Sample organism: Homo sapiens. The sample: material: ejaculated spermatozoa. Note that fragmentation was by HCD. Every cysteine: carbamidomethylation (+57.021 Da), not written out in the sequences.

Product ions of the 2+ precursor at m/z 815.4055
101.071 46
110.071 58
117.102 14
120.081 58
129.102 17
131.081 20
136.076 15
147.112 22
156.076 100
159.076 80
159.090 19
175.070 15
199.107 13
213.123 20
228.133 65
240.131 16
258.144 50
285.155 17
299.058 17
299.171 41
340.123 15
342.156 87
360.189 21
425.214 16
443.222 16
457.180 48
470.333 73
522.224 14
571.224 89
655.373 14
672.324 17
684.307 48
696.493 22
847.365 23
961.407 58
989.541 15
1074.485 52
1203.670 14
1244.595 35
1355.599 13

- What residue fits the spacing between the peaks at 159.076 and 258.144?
  Between the peaks lies a gap of 99.068, matching valine (V), for which the residue mass is 99.068.

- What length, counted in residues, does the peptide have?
  Residues: 14.

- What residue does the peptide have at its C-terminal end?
  H, histidine.

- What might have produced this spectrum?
  SAVQGLLNYINN(deam)WH (highly likely)

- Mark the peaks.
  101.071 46 immonium Q
110.071 58 immonium H
117.102 14 none
120.081 58 none
129.102 17 none
131.081 20 a2
136.076 15 immonium Y
147.112 22 none
156.076 100 y1
159.076 80 b2
159.090 19 immonium W
175.070 15 none
199.107 13 none
213.123 20 none
228.133 65 VQ internal
240.131 16 b3-18
258.144 50 b3
285.155 17 VQG internal
299.058 17 none
299.171 41 AVQ internal
340.123 15 none
342.156 87 y2
360.189 21 none
425.214 16 b5-18
443.222 16 b5
457.180 48 y3
470.333 73 none
522.224 14 none
571.224 89 y4
655.373 14 none
672.324 17 none
684.307 48 y5
696.493 22 none
847.365 23 y6
961.407 58 y7
989.541 15 none
1074.485 52 y8
1203.670 14 none
1244.595 35 y10
1355.599 13 none

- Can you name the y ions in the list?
  y1, y2, y3, y4, y5, y6, y7, y8 and y10.